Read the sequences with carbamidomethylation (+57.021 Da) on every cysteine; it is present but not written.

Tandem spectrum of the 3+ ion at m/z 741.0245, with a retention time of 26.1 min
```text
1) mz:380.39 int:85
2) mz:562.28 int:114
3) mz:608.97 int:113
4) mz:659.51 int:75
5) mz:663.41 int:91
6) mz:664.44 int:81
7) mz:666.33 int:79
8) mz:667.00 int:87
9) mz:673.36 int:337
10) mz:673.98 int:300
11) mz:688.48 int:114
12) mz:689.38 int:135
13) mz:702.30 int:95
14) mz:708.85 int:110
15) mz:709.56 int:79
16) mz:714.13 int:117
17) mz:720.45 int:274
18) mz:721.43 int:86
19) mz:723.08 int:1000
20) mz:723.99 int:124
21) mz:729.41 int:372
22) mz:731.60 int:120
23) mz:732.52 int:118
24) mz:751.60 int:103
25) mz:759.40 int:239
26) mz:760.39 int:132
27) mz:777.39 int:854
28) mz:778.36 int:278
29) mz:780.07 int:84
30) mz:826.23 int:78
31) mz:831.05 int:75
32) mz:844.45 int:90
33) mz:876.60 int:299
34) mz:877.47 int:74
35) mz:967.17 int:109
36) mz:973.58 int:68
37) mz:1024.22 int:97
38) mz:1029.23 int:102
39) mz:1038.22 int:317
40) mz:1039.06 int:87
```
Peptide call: LGAEVTCIEKDEVGGTCLNR [high, 99%]
PTMs: only the fixed ones | Chemical formula: C90H153N27O34S2 | Theoretical neutral mass: 2220.0515 Da | Error: +0.1 ppm | Matched intensity: 67% | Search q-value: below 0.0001 | Neutral mass: 2220.052 Da | Order taken from the database: L1-T6, K10-D11, C17-L18
Explained peaks: 562.28 (y4+); 663.41 (y5+); 720.45 (y6+); 777.39 (y7+); 689.38 (y12++); 826.23 (y14++); 731.60 (b7+); 844.45 (b8+); 973.58 (b9+); 608.97 (b11++); 673.36 (b12++); 723.08 (b13++); 751.60 (b14++); 780.07 (b15++); 967.17 (b18++); 1024.22 (b19++); 759.40 (y7-H2O+); 714.13 (b13-H2O++); 876.60 (y8+ or y15++); 721.43 (y6+ 13C); 760.39 (y7-H2O+ 13C); 778.36 (y7+ 13C)

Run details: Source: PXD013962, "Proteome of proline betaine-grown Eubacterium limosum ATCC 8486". The sample under study is from Eubacterium limosum. Recorded for this sample: strain: ATCC 8486; material: cells; medium: defined medium with 50 mM proline betaine; treatment: growth substrate proline betaine. Proteins were cut into peptides with trypsin. The peptides were measured on Orbitrap Fusion. Low-resolution MS/MS; allow 0.5 m/z on fragment masses.